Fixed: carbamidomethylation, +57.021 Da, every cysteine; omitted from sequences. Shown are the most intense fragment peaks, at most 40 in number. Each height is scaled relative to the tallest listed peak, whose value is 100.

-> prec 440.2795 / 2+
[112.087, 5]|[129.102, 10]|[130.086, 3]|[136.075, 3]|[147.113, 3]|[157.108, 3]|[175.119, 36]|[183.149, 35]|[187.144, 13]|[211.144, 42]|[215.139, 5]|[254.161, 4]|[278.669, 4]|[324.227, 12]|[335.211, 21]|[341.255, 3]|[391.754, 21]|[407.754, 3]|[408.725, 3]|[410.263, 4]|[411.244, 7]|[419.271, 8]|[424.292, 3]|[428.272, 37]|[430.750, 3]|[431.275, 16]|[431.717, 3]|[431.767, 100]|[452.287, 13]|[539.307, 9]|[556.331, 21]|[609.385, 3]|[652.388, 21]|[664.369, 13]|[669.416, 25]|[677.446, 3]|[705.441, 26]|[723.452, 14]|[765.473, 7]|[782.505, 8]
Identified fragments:
175.12: y1
428.27: y3
556.33: y4
278.67: y4++
669.42: y5
335.21: y5++
782.51: y6
391.75: y6++
211.14: b2
324.23: b3
452.29: b4
705.44: b6
157.11: y1-H2O
410.26: y3-H2O
411.24: y3-NH3
539.31: y4-NH3
652.39: y5-NH3
765.47: y6-NH3
183.15: a2
424.29: a4
677.45: a6
431.28: prec-H2O++
431.77: prec-NH3++
254.16: int(PR)
112.09: immonium R-NH3
Call: PLIQPRR (98%)
Modified residues: none
Molecular formula: C39H70N14O9
Mass error: -0.7 ppm
Cleavages seen: 5 of 6

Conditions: Recorded for this sample: run type: standard. Fragmentation technique: HCD. Sample: chemically synthesised peptides.